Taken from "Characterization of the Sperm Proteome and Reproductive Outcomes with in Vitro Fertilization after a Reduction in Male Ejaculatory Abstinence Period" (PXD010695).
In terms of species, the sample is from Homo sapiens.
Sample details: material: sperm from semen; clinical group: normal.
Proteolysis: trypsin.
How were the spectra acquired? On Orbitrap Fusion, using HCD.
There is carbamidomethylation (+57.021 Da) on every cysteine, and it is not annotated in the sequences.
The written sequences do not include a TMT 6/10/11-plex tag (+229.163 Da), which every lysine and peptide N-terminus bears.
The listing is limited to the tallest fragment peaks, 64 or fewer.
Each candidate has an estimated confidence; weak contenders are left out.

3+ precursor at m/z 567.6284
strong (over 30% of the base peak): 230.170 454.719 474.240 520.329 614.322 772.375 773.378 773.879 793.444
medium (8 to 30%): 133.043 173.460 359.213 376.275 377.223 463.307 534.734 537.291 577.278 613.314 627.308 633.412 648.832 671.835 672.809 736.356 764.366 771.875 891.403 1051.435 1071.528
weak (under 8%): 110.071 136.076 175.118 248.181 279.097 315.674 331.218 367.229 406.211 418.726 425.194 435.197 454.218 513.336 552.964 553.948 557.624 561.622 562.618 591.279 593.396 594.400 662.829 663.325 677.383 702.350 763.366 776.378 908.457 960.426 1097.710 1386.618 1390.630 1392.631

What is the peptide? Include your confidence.
- EN(+0.98)RYDCLGSK - 99%

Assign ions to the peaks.
y1+ = 376.275 | y2+ = 463.307 | y3+ = 520.329 | y4+ = 633.412 | y5+ = 793.444 | y7+ = 1071.528 | y8++ = 614.322 | y9++ = 671.835 | b1+ = 359.213 | b2+ = 474.240 | b3++ = 315.674 | b5++ = 454.719 | b6++ = 534.734 | b7++ = 591.279 | y9-H2O++ = 662.829 | y9-NH3++ = 663.325 | b3-NH3+ = 613.314 | b4-NH3+ = 776.378 | b5-NH3+ = 891.403 | b6-NH3+ = 1051.435 | a1+ = 331.218 | precursor-H2O+++ = 561.622 | internal YD = 279.097 | internal N(+0.98)RY = 435.197 | immonium C(cam) = 133.043 | immonium Y = 136.076 | cleaved tag = 230.170